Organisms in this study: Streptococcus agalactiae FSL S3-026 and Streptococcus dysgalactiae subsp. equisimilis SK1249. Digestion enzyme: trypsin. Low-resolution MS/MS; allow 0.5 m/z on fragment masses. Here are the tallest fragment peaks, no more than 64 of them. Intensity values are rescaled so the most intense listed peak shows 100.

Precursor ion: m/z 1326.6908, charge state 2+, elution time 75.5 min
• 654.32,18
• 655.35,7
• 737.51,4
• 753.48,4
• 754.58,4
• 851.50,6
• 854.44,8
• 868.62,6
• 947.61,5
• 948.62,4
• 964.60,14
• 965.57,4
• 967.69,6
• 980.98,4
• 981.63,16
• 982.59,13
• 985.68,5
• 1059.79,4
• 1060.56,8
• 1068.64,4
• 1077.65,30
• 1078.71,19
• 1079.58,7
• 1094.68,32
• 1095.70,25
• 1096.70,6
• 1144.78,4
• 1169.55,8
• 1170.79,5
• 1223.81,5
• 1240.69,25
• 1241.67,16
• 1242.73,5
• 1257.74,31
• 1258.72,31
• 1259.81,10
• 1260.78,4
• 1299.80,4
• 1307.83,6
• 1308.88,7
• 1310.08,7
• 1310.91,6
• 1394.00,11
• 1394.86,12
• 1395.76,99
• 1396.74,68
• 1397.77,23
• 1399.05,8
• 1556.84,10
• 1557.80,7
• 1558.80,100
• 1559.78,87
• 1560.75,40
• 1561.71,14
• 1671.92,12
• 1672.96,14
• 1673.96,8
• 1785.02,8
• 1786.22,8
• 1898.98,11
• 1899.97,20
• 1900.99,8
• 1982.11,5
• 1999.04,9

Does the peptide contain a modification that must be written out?
None to report.

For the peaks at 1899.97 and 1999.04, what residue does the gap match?
The gap amounts to 99.07; the matching residue is valine (V) at residue mass 99.07.

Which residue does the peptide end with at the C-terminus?
Lysine [K].

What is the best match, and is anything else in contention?
INNIADINLIYPETTLTVTYDQK [confident, 99%]

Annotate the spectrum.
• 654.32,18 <y5>
• 655.35,7 <y5 M+1>
• 737.51,4 <b7-NH3>
• 753.48,4 <y6>
• 754.58,4 <n/a>
• 851.50,6 <b8-NH3>
• 854.44,8 <y7>
• 868.62,6 <b8>
• 947.61,5 <n/a>
• 948.62,4 <n/a>
• 964.60,14 <b9-NH3>
• 965.57,4 <b9-NH3 M+1>
• 967.69,6 <y8>
• 980.98,4 <n/a>
• 981.63,16 <b9>
• 982.59,13 <b9 M+1>
• 985.68,5 <n/a>
• 1059.79,4 <n/a>
• 1060.56,8 <n/a>
• 1068.64,4 <y9>
• 1077.65,30 <b10-NH3>
• 1078.71,19 <b10-NH3 M+1>
• 1079.58,7 <n/a>
• 1094.68,32 <b10>
• 1095.70,25 <b10 M+1>
• 1096.70,6 <n/a>
• 1144.78,4 <n/a>
• 1169.55,8 <y10>
• 1170.79,5 <n/a>
• 1223.81,5 <n/a>
• 1240.69,25 <b11-NH3>
• 1241.67,16 <b11-NH3 M+1>
• 1242.73,5 <n/a>
• 1257.74,31 <b11>
• 1258.72,31 <b11 M+1>
• 1259.81,10 <n/a>
• 1260.78,4 <n/a>
• 1299.80,4 <n/a>
• 1307.83,6 <n/a>
• 1308.88,7 <n/a>
• 1310.08,7 <n/a>
• 1310.91,6 <n/a>
• 1394.00,11 <n/a>
• 1394.86,12 <n/a>
• 1395.76,99 <y12>
• 1396.74,68 <y12 M+1>
• 1397.77,23 <n/a>
• 1399.05,8 <n/a>
• 1556.84,10 <a14>
• 1557.80,7 <n/a>
• 1558.80,100 <y13>
• 1559.78,87 <y13 M+1>
• 1560.75,40 <n/a>
• 1561.71,14 <n/a>
• 1671.92,12 <y14>
• 1672.96,14 <y14 M+1>
• 1673.96,8 <n/a>
• 1785.02,8 <y15>
• 1786.22,8 <y15 M+1>
• 1898.98,11 <y16>
• 1899.97,20 <b17>
• 1900.99,8 <b17 M+1>
• 1982.11,5 <b18-NH3>
• 1999.04,9 <b18>

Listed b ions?
b8, b9, b10, b11, b17 and b18.

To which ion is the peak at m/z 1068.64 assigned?
m/z 1068.64 is due to y9, that is, the last 9 residues (TLTVTYDQK), charge 1+.

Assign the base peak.
The peak at m/z 1558.80 is assigned to y13, which represents the last 13 residues (YPETTLTVTYDQK), charge 1+.